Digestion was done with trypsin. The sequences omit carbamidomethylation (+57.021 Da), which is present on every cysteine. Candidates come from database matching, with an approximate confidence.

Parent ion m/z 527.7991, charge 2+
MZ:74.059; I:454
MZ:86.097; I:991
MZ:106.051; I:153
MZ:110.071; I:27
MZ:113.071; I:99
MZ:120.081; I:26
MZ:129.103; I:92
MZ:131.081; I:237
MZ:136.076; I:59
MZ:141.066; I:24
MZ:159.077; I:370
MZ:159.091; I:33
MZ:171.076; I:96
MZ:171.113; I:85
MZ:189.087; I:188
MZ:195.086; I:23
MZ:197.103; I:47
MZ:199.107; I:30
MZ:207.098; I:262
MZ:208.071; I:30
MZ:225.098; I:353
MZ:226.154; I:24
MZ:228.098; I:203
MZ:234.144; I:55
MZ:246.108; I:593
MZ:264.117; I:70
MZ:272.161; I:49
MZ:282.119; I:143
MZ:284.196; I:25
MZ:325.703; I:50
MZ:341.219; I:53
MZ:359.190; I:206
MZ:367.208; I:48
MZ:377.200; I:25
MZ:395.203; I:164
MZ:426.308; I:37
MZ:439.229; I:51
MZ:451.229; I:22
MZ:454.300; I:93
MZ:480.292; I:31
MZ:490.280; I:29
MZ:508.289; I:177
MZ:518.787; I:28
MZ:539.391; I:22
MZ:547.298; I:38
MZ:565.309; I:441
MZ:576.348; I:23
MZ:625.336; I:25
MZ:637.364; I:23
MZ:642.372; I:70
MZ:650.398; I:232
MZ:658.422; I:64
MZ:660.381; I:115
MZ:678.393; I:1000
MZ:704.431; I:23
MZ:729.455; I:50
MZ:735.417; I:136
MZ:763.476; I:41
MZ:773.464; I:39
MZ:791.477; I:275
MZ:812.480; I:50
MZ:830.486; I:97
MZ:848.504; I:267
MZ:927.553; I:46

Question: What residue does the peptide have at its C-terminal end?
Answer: S, serine.

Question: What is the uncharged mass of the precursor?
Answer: Neutral mass: 1053.584 Da; formula: (m/z − 1.00728) × 2.

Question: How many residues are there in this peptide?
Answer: The peptide has 11 residues.

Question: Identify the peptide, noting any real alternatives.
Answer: SHGLLGLLGTS
How sure: very strong

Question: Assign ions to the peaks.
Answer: 106.051 -> y1, 207.098 -> y2, 264.117 -> y3, 377.200 -> y4, 490.280 -> y5, 547.298 -> y6, 660.381 -> y7, 773.464 -> y8, 830.486 -> y9, 225.098 -> b2, 282.119 -> b3, 395.203 -> b4, 508.289 -> b5, 565.309 -> b6, 678.393 -> b7, 791.477 -> b8, 848.504 -> b9, 189.087 -> y2-H2O, 246.108 -> y3-H2O, 359.190 -> y4-H2O, 642.372 -> y7-H2O, 812.480 -> y9-H2O, 197.103 -> a2, 367.208 -> a4, 480.292 -> a5, 650.398 -> a7, 763.476 -> a8, 518.787 -> parent-H2O 2+, 131.081 -> internal-GT-CO, 141.066 -> internal-GT-H2O, 159.077 -> internal-GT, 171.113 -> internal-GL, 195.086 -> internal-HG, 272.161 -> internal-LGT, 284.196 -> internal-GLL, 341.219 -> internal-GLLG, 74.059 -> imm. T, 86.097 -> imm. L/I, 110.071 -> imm. H

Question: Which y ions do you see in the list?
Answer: y1, y2, y3, y4, y5, y6, y7, y8 and y9.

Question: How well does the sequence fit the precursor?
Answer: Calculated m/z: 527.7982; error: +1.7 ppm.

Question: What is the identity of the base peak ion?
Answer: That peak, m/z 678.393, is b7: the first 7 residues (SHGLLGL), charge 1+.

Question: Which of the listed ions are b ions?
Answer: b2, b3, b4, b5, b6, b7, b8 and b9.